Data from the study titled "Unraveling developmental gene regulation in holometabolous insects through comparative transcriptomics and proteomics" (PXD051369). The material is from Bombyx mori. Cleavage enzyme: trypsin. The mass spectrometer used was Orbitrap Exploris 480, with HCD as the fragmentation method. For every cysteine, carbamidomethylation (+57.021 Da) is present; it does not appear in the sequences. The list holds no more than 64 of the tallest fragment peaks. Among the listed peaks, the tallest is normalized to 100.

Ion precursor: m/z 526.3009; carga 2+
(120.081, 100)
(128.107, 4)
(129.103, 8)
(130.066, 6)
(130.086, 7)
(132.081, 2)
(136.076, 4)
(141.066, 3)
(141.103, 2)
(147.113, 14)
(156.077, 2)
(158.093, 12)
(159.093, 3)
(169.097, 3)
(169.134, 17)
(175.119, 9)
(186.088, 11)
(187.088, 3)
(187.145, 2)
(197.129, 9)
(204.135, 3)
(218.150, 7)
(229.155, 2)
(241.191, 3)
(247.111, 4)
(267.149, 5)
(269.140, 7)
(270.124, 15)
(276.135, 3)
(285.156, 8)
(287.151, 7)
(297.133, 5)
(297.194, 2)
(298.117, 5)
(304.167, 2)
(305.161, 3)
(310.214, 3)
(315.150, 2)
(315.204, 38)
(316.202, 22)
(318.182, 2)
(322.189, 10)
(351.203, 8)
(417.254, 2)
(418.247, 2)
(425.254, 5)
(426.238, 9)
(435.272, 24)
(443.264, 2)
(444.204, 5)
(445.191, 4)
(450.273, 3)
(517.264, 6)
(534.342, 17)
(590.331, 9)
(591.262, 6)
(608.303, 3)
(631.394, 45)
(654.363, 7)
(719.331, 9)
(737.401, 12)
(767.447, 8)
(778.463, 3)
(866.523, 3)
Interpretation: NAVLGFVFGK 0.99
Molecular formula: C51H78N12O12; Calculated mass: 1050.5862 Da; Precursor mass error: +1.0 ppm; Intensity explained: 36%; Cleavages seen: 7 of 9; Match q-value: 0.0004; From protein: Uncharacterized protein (A0A8R2AQH0); Protein positions: 64-73; Stretches of unproven order: N1-A2, G5-F6
Peak labels:
m/z 147.113: y1+ +K
m/z 204.135: y2+ +G
m/z 351.203: y3+ +F
m/z 450.273: y4+ +V
m/z 654.363: y6+ +GF
m/z 767.447: y7+ +L
m/z 866.523: y8+ +V
m/z 186.088: b2+ +NA
m/z 285.156: b3+ +V
m/z 129.103: y1-H2O+
m/z 130.086: y1-NH3+
m/z 267.149: b3-H2O+
m/z 158.093: a2+
m/z 304.167: GFV internal
m/z 318.182: LGF internal
m/z 417.254: VLGF internal
m/z 120.081: immonium F